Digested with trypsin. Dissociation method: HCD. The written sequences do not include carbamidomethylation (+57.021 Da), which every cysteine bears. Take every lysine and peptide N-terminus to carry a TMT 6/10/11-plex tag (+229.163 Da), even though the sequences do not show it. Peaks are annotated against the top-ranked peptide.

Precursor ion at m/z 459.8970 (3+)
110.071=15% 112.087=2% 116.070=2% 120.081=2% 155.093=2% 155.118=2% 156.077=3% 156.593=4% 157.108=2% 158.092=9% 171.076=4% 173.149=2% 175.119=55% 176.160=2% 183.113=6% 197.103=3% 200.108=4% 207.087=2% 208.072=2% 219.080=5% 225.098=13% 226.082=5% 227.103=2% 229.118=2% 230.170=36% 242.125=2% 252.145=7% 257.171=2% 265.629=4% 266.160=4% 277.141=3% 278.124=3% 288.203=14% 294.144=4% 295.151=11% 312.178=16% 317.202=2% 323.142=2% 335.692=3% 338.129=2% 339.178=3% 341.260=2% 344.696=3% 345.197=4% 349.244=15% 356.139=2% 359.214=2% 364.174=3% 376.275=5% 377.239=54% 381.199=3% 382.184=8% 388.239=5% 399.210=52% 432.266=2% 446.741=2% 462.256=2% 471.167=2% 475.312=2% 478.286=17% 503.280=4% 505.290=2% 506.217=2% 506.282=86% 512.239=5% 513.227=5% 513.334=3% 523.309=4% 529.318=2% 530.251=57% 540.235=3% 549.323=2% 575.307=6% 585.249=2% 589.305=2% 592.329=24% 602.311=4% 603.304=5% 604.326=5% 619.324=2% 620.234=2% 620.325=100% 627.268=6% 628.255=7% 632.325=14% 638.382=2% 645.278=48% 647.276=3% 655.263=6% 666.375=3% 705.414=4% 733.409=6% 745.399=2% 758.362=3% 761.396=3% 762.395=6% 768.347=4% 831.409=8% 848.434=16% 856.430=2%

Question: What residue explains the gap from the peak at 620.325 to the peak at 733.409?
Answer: They sit 113.084 apart, and that matches leucine or isoleucine (L/I) (residue mass 113.084).

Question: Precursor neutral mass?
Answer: 1376.669 Da, where the mass equals 3 times (m/z − 1.00728).

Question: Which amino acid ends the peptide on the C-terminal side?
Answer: Arginine (R)

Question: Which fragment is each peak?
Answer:
imm(H) 110.071
imm(R-NH3) 112.087
imm(F) 120.081
y2++ 156.593
y1-H2O 157.108
y1-NH3 158.092
y1 175.119
int. SH-CO 197.103
y3++ 200.108
int. SH-H2O 207.087
int. MS 219.080
int. SH 225.098
int. LD 229.118
tag ion 230.170
y4++ 265.629
y2-NH3 295.151
y2 312.178
y5++ 323.142
int. MSH-H2O 338.129
a1 349.244
int. MSH 356.139
b1 377.239
y3-H2O 381.199
y3-NH3 382.184
y3 399.210
int. DMSH 471.167
a2 478.286
b2 506.282
y4-H2O 512.239
y4-NH3 513.227
y4 530.251
a3 592.329
b3-H2O 602.311
b3-NH3 603.304
b3 620.325
y5-H2O 627.268
y5-NH3 628.255
y5 645.278
a4 705.414
b4 733.409
y6 758.362
b5-NH3 831.409
b5 848.434

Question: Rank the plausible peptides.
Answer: FENLDMSHR, 99%